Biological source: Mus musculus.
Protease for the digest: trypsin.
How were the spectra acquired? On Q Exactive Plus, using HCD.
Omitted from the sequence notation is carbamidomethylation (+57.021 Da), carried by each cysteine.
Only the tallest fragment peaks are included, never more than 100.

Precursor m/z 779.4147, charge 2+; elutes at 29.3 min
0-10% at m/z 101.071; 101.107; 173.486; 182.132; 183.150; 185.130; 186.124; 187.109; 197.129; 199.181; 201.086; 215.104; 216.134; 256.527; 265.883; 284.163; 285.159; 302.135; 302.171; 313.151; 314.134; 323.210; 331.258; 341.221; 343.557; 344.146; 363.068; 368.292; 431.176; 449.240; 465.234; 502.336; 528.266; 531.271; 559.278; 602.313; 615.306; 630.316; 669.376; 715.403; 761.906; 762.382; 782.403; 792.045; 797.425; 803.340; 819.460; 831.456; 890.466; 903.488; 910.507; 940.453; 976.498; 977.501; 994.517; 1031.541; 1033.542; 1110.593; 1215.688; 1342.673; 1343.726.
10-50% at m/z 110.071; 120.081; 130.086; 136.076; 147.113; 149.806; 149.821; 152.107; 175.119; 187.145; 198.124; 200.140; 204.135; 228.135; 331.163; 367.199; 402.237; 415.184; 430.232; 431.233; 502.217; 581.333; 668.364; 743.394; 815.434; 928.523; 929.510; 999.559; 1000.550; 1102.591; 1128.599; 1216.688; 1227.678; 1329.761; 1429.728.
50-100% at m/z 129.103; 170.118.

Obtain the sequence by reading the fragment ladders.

The precursor at m/z 779.4147, charge 2+, has a neutral mass of 1556.815 Da.

Stepping through the y ions from the C-terminus, beginning from water plus a proton (19.018):
y1 147.113: +128.095 = K
y2 204.135: +57.022 = G
y3 367.199: +163.064 = Y
y(n) 581.333: +214.134 = maybe L/I + T; order not shown
y(n) 668.364: +87.031 = S
y(n) 815.434: +147.070 = F
y(n) 928.523: +113.089 = L/I
y(n) 999.559: +71.036 = A
y(n) 1128.599: +129.040 = E
y(n) 1227.678: +99.079 = V
y(n) 1429.728: +202.050 = maybe D + S; order not shown
Subtract the last y ion from the whole peptide (MH+): 128.09 = K

We read the b series from the N-terminus, starting from a proton (1.007):
b2 216.134: +215.127 = maybe K + S; order not shown
b3 331.163: +115.029 = D
b4 430.232: +99.069 = V
b5 559.278: +129.046 = E
b6 630.316: +71.038 = A
b7 743.394: +113.078 = L/I
b8 890.466: +147.072 = F
b9 977.501: +87.035 = S

b 216.134 plus y 1429.728 differs from the neutral mass plus two protons by 87.03 = S

What the steps support is KSDVEALFS{214.134}YGK; they leave the rest open. Mass does not tell L from I, so L stands for either.

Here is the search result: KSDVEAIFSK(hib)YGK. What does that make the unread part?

K(hib) accounts for the 214.134 gap (calc. 214.132).
The peptide's calculated mass is 1556.809 Da.

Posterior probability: 90%
Annotation:
mz,ion
101.107,a1
120.081,imm(F)
129.103,y1-H2O
130.086,y1-NH3
136.076,imm(Y)
147.113,y1
185.130,internal AI
186.124,y2-H2O
187.109,y2-NH3
198.124,b2-H2O
201.086,internal EA
204.135,y2
215.104,internal DV
216.134,b2
284.163,internal SK(hib)-H2O
302.135,internal SDV
302.171,internal SK(hib)
313.151,b3-H2O
314.134,b3-NH3
331.163,b3
344.146,internal DVE
367.199,y3
402.237,a4
415.184,internal DVEA
430.232,b4
431.233,internal FSK(hib)-H2O
449.240,internal FSK(hib)
465.234,internal SK(hib)Y
559.278,b5
581.333,y4
602.313,a6
630.316,b6
668.364,y5
715.403,a7
743.394,b7
797.425,y6-H2O
815.434,y6
890.466,b8
910.507,y7-H2O
928.523,y7
977.501,b9
999.559,y8
1110.593,y9-H2O
1128.599,y9
1227.678,y10
1429.728,y12